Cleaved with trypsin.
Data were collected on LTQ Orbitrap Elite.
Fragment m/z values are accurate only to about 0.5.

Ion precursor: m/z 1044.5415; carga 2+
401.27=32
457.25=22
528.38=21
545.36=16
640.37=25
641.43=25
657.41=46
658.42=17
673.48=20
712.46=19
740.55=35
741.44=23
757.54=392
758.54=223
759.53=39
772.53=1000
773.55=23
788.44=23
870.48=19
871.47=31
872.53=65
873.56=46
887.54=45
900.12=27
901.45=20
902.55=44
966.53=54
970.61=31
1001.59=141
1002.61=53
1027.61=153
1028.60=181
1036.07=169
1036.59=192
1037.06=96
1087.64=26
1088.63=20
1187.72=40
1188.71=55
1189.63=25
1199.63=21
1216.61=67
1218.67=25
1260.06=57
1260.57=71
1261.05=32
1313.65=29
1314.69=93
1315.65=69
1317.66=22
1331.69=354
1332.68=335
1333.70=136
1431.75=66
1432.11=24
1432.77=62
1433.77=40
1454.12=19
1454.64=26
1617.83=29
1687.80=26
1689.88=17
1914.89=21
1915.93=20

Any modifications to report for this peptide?
No, none to report.

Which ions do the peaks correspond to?
y3+ (401.27), y5+ (658.42), y6+ (757.54), y7+ (872.53), y8+ (1001.59), y10+ (1187.72), y12+ (1431.75), y14+ (1617.83), y17++ (966.53), b5+ (528.38), b6+ (657.41), b7+ (788.44), b8+ (901.45), b10+ (1087.64), b11+ (1216.61), b12+ (1331.69), b15+ (1687.80), y5-NH3+ (641.43), y6-NH3+ (740.55), b6-NH3+ (640.37), b9-H2O+ (970.61), b11-NH3+ (1199.63), b12-H2O+ (1313.65), b12-NH3+ (1314.69), a11+ (1188.71), y6+ iso1 (758.54), y8+ iso1 (1002.61), b10+ iso1 (1088.63), b12-NH3+ iso1 (1315.65), b12+ iso1 (1332.68)

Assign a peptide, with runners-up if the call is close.
1. RVQSGEMLSVEDVQELLR (prob. 99%)

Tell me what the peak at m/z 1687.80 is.
At m/z 1687.80: b15+, corresponding to the first 15 residues (RVQSGEMLSVEDVQE), charge 1+.

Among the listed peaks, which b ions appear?
b5, b6, b7, b8, b10, b11, b12 and b15.

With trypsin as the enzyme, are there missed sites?
It contains 1, located after R1.